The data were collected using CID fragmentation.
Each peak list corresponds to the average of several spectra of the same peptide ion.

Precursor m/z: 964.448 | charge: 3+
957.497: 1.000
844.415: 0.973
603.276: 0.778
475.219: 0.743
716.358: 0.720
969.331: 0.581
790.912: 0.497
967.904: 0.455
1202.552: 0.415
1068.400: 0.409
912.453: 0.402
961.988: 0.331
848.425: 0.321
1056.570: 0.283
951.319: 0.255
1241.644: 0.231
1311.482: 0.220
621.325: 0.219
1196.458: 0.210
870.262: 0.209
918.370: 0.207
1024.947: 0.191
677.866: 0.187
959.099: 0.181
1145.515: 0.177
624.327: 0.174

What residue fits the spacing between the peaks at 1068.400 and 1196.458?
Taking the difference yields 128.058, in agreement with glutamine (Q), residue mass 128.059.

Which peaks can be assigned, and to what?
475.219 y4 | 603.276 y5 +Q | 716.358 y6 +L | 844.415 y7 +Q | 957.497 y8 +I | 1056.570 y9 +V | 1241.644 y11 +GQ | 621.325 y11^2 | 677.866 y12^2 +L | 790.912 y14^2 +PE | 848.425 y15^2 +D | 912.453 y16^2 +Q | 961.988 y17^2 +V | 870.262 b7 | 969.331 b8 +V | 1068.400 b9 +V | 1196.458 b10 +Q | 1311.482 b11 +D | 951.319 b8-H2O | 624.327 int(PELGQV)

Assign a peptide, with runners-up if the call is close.
1) EFC(cam)C(cam)N(deam)GTVVQDPELGQVIQLQGDQR 99%

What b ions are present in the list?
b7, b8, b9, b10 and b11.

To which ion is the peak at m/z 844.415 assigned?
mz=844.415; ion=y7; description=the last 7 residues (QLQGDQR), charge 1+

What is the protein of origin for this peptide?
Protein translation factor SUI1 homolog (TIF, P56330), residues 68 to 92.